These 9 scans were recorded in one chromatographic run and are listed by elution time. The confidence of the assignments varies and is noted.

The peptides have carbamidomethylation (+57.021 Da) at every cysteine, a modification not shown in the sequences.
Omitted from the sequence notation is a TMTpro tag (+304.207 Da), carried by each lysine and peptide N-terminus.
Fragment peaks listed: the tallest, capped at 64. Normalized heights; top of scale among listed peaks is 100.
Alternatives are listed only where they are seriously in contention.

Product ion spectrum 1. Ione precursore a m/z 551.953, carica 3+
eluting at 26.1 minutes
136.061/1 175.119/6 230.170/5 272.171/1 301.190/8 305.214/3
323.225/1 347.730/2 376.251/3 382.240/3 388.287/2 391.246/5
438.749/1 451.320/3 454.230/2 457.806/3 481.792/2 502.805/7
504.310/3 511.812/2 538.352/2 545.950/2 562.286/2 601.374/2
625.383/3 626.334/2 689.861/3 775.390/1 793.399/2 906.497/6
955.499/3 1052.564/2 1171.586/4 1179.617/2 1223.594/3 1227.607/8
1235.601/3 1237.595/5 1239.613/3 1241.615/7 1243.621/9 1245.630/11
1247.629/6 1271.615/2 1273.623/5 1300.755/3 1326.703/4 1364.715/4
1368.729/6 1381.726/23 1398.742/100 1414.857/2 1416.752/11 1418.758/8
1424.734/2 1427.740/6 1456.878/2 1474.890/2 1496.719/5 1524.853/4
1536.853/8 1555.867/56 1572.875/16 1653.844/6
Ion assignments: y1 (175.119); intact tag (305.214); y3++ (347.730); b1 (376.251); y4-H3PO4++ (382.240); b2 (504.310); prec-H2O+++ (545.950); b5-H2O (775.390); b5 (793.399); y7-H3PO4 (1052.564); prec (1653.844)
Candidate: AQSSDS(ph)SKR, more likely than not; AQSS(ph)DSSKR, less likely; AQS(ph)SDSSKR, less likely
The peaks do not settle the modification site.

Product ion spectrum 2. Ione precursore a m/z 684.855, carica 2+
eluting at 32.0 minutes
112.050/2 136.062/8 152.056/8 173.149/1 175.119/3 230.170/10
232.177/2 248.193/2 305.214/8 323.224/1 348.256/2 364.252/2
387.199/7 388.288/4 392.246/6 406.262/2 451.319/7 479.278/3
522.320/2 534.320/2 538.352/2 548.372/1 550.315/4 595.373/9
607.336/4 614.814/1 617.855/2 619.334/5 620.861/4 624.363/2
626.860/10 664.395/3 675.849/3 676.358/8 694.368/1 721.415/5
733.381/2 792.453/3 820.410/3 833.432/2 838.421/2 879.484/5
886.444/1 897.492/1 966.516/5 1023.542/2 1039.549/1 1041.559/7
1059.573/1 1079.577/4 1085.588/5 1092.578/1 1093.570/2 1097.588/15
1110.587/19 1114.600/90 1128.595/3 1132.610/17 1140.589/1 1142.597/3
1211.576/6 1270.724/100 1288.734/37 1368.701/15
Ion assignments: intact tag (305.214); a1 (364.252); b1 (392.246); y1 (451.319); b2 (479.278); a3 (522.320); y2 (538.352); b3 (550.315); y3 (595.373); b4 (607.336); y4-H3PO4 (664.395); prec-H2O++ (675.849); b5-H3PO4 (676.358); y5-H3PO4 (721.415); b6-H3PO4 (733.381); y6-H3PO4 (792.453); b7-H3PO4 (820.410); y7-H3PO4 (879.484); prec (1368.701)
Candidate: SSAGS(ph)GSK, highly likely

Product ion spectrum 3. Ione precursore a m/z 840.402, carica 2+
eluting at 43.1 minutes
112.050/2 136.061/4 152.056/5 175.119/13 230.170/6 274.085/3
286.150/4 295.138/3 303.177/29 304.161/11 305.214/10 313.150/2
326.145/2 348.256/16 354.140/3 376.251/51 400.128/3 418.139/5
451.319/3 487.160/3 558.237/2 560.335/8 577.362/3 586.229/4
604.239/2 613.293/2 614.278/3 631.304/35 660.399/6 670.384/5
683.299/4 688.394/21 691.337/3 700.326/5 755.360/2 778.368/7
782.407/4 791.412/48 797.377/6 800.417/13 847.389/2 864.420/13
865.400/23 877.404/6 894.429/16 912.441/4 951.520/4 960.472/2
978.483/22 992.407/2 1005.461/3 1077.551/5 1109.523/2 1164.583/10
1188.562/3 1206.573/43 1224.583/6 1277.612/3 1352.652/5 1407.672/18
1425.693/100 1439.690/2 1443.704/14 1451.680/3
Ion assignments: y1 (175.119); y2-H2O (286.150); int(PSQ-H2O) (295.138); y2 (304.161); intact tag (305.214); int(PSQ) (313.150); a1 (348.256); b1 (376.251); b3 (560.335); y5-H2O (613.293); y5-NH3 (614.278); y5 (631.304); a4 (660.399); b4-H2O (670.384); b4 (688.394); y6-H3PO4 (700.326); prec-H3PO4++ (791.412); y7-H3PO4 (797.377); y8-H3PO4 (894.429); b7-H3PO4 (951.520); y8 (992.407); y10-H3PO4 (1109.523); y11-H3PO4 (1206.573)
Candidate: APSQPPS(ph)PTEER, almost certain

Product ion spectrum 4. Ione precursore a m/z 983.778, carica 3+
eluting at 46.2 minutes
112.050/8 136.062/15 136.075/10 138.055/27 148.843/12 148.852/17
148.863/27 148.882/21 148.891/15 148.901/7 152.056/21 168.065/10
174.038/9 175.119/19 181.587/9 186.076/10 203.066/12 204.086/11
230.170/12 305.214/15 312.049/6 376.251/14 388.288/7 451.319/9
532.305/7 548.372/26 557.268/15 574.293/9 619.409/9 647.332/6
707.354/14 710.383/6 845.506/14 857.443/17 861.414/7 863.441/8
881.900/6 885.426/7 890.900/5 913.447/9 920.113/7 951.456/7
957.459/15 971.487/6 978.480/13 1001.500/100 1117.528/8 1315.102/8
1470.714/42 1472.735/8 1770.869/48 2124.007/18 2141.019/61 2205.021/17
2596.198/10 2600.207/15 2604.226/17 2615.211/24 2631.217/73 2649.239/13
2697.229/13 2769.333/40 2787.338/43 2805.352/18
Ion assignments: y1 (175.119); intact tag (305.214); b1 (376.251); b3-H3PO4 (532.305); y5-NH3 (557.268); y5 (574.293); b4-H3PO4 (647.332); y8 (857.443); y10 (1001.500); y15 (1470.714); y22-CH4SO (2141.019); y22 (2205.021)
Candidate: ASS(ph)DGEGTM(ox)SRPASVDGSPVSPSTNR, more likely than not; AS(ph)SDGEGTM(ox)SRPASVDGSPVSPSTNR, less likely
The peaks do not settle the modification site.

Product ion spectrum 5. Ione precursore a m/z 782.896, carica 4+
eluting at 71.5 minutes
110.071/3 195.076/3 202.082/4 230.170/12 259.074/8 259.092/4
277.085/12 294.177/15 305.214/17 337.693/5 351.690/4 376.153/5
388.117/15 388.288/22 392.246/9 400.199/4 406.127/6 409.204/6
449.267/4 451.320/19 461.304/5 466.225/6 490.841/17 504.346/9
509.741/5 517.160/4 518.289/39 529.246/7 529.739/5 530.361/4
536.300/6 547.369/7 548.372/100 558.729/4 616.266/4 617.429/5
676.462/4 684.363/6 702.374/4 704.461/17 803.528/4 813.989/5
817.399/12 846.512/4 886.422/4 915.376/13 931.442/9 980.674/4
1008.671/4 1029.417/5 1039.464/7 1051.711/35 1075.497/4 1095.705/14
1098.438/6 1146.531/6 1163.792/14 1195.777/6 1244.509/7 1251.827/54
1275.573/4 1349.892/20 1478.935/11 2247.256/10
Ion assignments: int(NS) (202.082); int(EM(ox)-H2O) (259.074); int(EE) (259.092); int(EM(ox)) (277.085); intact tag (305.214); int(M(ox)EV) (376.153); int(EEM(ox)-H2O) (388.117); b1 (392.246); int(EEM(ox)) (406.127); b2 (449.267); y1 (451.320); y3++ (490.841); int(AK) (504.346); b3-H3PO4 (518.289); y2-H2O (530.361); y2 (548.372); b3 (616.266); int(LAK) (617.429); b5-H3PO4 (702.374); int(SLAK) (704.461); y9++ (813.989); b6-H3PO4 (817.399); b6 (915.376); b7-H3PO4 (931.442); y3 (980.674); b7 (1029.417); y4 (1051.711); b9-H3PO4 (1075.497); b8-H2O (1098.438); b10-H3PO4 (1146.531); b10 (1244.509); y6 (1251.827); b11-H3PO4 (1275.573)
Candidate: SGS(ph)PSDNSGAEEM(ox)EVSLAKPK, highly likely

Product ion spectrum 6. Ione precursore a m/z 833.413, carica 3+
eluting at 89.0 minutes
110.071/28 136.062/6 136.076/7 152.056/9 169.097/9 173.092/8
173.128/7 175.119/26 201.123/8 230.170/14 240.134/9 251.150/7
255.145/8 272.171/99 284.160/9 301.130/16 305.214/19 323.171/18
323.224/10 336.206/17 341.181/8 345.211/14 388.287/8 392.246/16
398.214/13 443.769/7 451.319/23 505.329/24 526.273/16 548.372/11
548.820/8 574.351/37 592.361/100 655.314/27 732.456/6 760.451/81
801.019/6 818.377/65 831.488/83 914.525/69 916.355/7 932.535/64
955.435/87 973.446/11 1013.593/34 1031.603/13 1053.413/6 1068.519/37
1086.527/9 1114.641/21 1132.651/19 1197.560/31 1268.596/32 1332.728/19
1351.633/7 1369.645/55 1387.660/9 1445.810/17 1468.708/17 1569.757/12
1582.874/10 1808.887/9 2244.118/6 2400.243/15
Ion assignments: immonium H (110.071); immonium Y (136.076); int(PA) (169.097); int(AT) (173.092); int(LS-CO) (173.128); y1 (175.119); int(LS) (201.123); int(PAA) (240.134); int(LH) (251.150); y2-NH3 (255.145); y2 (272.171); int(HY) (301.130); intact tag (305.214); int(PAAT) (341.181); b1 (392.246); y4-H3PO4 (398.214); b2 (505.329); y5-H3PO4 (526.273); b3-H2O (574.351); b3 (592.361); y6-H3PO4 (655.314); a5 (732.456); b5 (760.451); y7-H3PO4 (818.377); b6 (831.488); b7-H2O (914.525); y7 (916.355); b7 (932.535); y8-H3PO4 (955.435); b8-H2O (1013.593); b8 (1031.603); y8 (1053.413); y9-H3PO4 (1068.519); b9-H2O (1114.641); b9 (1132.651); y10-H3PO4 (1197.560); y11-H3PO4 (1268.596); b11 (1332.728); y12-H3PO4 (1369.645); b12 (1445.810); y13-H3PO4 (1468.708); y14-H3PO4 (1569.757); b13 (1582.874); y17-H3PO4 (1808.887)
Candidate: SLSPAATVTAELHYEQGS(ph)PR, almost certain

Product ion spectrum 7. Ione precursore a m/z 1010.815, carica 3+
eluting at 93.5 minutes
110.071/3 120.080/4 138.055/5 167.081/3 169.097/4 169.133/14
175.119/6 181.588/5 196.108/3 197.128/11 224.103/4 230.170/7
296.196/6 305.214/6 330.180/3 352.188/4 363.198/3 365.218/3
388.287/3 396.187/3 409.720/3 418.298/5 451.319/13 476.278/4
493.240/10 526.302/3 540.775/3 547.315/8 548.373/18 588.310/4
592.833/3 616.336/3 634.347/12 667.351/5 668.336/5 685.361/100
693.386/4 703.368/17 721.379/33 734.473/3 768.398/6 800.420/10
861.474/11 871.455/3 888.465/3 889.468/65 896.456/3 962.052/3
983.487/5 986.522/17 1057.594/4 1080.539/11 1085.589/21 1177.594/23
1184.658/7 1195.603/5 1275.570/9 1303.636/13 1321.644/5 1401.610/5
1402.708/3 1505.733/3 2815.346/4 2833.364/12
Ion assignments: immonium F (120.080); int(PA) (169.097); int(PV-CO) (169.133); y1 (175.119); int(PV) (197.128); int(PVV) (296.196); intact tag (305.214); y3 (363.198); int(PAPV) (365.218); b3 (476.278); y11-H3PO4++ (540.775); b4 (547.315); y5 (588.310); b5-H2O (616.336); b5 (634.347); y6-H2O (667.351); y6-NH3 (668.336); y6 (685.361); a6 (693.386); b6-H2O (703.368); b6 (721.379); y7-H3PO4 (768.398); b7-H2O (800.420); a8 (861.474); b8-H2O (871.455); b8 (889.468); y9-H3PO4 (896.456); y10-H3PO4 (983.487); b9 (986.522); a10 (1057.594); y11-H3PO4 (1080.539); b10 (1085.589); y12-H3PO4 (1177.594); b11 (1184.658); y12 (1275.570); y14-H3PO4 (1401.610)
Candidate: GGGASSPAPVVFTVGS(ph)PPSGAT(ph)PPQSTR, more likely than not; GGGASSPAPVVFT(ph)VGSPPSGAT(ph)PPQSTR, less likely
The peaks do not settle the modification site.

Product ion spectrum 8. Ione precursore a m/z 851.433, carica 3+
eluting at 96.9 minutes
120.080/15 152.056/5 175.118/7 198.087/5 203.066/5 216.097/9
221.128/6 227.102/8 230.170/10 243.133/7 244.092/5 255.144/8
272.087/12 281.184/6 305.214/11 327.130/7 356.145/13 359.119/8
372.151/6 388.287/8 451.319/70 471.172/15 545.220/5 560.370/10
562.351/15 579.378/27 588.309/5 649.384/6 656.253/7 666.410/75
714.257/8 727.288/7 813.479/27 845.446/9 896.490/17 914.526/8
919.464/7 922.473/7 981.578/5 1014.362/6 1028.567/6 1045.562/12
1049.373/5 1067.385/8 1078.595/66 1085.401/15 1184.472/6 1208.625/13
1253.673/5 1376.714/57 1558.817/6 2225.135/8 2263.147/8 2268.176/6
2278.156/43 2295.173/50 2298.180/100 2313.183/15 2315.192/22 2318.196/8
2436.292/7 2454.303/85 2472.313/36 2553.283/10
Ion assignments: immonium F (120.080); y1 (175.118); int(GAS-H2O) (198.087); int(GAS) (216.097); y2-NH3 (255.144); intact tag (305.214); y6 (588.309); y9 (845.446); b6 (896.490); y11 (1045.562); b8-H3PO4 (1078.595); y12 (1208.625); y14 (1376.714); y16-H3PO4 (1558.817)
Candidate: GSFSGRLS(ph)PAYSLGSLTGASPR, highly likely

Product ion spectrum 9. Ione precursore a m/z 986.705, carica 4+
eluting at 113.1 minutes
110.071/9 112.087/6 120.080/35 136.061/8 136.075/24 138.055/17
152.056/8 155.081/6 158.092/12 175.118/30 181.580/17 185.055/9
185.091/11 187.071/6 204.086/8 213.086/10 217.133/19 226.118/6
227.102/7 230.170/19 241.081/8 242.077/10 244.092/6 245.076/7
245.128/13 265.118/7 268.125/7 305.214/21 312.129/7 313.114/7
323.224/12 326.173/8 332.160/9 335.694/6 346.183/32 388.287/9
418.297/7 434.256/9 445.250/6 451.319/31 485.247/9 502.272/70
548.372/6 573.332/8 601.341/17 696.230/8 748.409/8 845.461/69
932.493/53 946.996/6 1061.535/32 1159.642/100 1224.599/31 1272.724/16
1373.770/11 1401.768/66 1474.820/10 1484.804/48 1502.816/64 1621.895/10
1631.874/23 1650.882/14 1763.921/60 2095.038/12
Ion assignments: immonium R-NH3 (112.087); immonium F (120.080); immonium Y (136.075); y1-NH3 (158.092); y1 (175.118); int(SP) (185.091); int(DA) (187.071); int(PF-CO) (217.133); int(DAG) (244.092); int(PF) (245.128); intact tag (305.214); int(SPF) (332.160); b3-NH3++ (335.694); y3 (346.183); b1 (434.256); y4 (445.250); y5-NH3 (485.247); y5 (502.272); b2-NH3 (573.332); y6 (601.341); y7 (748.409); y8 (845.461); y9 (932.493); y10 (1061.535); b7 (1159.642); y11 (1224.599); b8 (1272.724); a9 (1373.770); b9 (1401.768); a10 (1474.820); b10-H2O (1484.804); b10 (1502.816); b11-H2O (1631.874); b12 (1763.921)
Candidate: ERPPFIDLETFNAGS(ph)DAGSDSEYESPFVGVGNR, about even; ERPPFIDLETFNAGSDAGS(ph)DSEYESPFVGVGNR, less likely; ERPPFIDLETFNAGSDAGSDS(ph)EYESPFVGVGNR, less likely
The peaks do not settle the modification site.

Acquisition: Sample source (organism): Mus musculus. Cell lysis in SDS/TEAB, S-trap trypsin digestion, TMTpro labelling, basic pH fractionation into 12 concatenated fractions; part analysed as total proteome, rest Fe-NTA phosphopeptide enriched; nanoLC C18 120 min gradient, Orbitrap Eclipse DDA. The sample: material: chondrocytes; extract: phosphopeptide enriched (Fe-NTA); fraction: 08. The digesting enzyme was trypsin.